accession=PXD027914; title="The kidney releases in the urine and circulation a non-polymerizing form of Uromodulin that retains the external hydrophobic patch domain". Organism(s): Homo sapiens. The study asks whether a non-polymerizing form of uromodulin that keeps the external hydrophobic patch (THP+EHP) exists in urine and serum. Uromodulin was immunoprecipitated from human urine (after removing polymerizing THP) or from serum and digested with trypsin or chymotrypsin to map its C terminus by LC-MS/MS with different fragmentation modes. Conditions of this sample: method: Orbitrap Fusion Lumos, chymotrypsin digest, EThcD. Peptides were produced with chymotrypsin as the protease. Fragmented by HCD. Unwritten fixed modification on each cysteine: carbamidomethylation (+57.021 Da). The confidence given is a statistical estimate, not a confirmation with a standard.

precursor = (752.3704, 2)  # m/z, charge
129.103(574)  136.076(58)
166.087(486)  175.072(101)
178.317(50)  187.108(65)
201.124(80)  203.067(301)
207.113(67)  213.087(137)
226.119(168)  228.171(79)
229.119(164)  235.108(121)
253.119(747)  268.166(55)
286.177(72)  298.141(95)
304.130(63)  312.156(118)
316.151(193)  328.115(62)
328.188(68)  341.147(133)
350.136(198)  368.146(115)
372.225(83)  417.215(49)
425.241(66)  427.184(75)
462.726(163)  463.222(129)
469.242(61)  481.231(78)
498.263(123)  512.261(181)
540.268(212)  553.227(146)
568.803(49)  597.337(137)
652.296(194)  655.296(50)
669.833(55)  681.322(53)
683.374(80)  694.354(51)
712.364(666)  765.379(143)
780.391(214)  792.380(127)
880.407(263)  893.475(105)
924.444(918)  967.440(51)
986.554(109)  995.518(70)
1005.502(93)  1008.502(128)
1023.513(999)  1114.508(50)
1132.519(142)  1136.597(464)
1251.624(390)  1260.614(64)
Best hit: GSVKPQDPDVLDSF
How sure: 99%
PTMs: none
Chemical formula: C66H102N16O24
Calculated mass: 1502.7253 Da
Error: +0.6 ppm
Cleavages seen: 9 of 13
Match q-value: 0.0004
Protein match: Protocadherin Fat 4 (FAT4, Q6V0I7)
Fragment matches:
129.103(574)(unknown)  136.076(58)(unknown)
166.087(486)(y1)  175.072(101)(internal-DS-CO)
178.317(50)(unknown)  187.108(65)(internal-SV)
201.124(80)(internal-LD-CO)  203.067(301)(internal-DS)
207.113(67)(unknown)  213.087(137)(internal-DP)
226.119(168)(b3-H2O)  228.171(79)(internal-VK)
229.119(164)(internal-LD)  235.108(121)(y2-H2O)
253.119(747)(y2)  268.166(55)(unknown)
286.177(72)(unknown)  298.141(95)(internal-LDS-H2O)
304.130(63)(unknown)  312.156(118)(internal-PDV)
316.151(193)(internal-LDS)  328.115(62)(internal-DPD)
328.188(68)(internal-DVL)  341.147(133)(internal-PQD)
350.136(198)(y3-H2O)  368.146(115)(y3)
372.225(83)(b4)  417.215(49)(unknown)
425.241(66)(internal-PDVL)  427.184(75)(internal-DPDV)
462.726(163)(b9²⁺)  463.222(129)(y4-H2O)
469.242(61)(internal-KPQD)  481.231(78)(y4)
498.263(123)(unknown)  512.261(181)(b10²⁺)
540.268(212)(internal-PDVLD)  553.227(146)(internal-PQDPD)
568.803(49)(b11²⁺)  597.337(137)(b6)
652.296(194)(internal-PQDPDV)  655.296(50)(unknown)
669.833(55)(b13²⁺)  681.322(53)(unknown)
683.374(80)(unknown)  694.354(51)(b7-H2O)
712.364(666)(b7)  765.379(143)(unknown)
780.391(214)(unknown)  792.380(127)(y7)
880.407(263)(unknown)  893.475(105)(unknown)
924.444(918)(b9)  967.440(51)(unknown)
986.554(109)(unknown)  995.518(70)(a10)
1005.502(93)(b10-H2O)  1008.502(128)(unknown)
1023.513(999)(b10)  1114.508(50)(y10-H2O)
1132.519(142)(y10)  1136.597(464)(b11)
1251.624(390)(b12)  1260.614(64)(y11)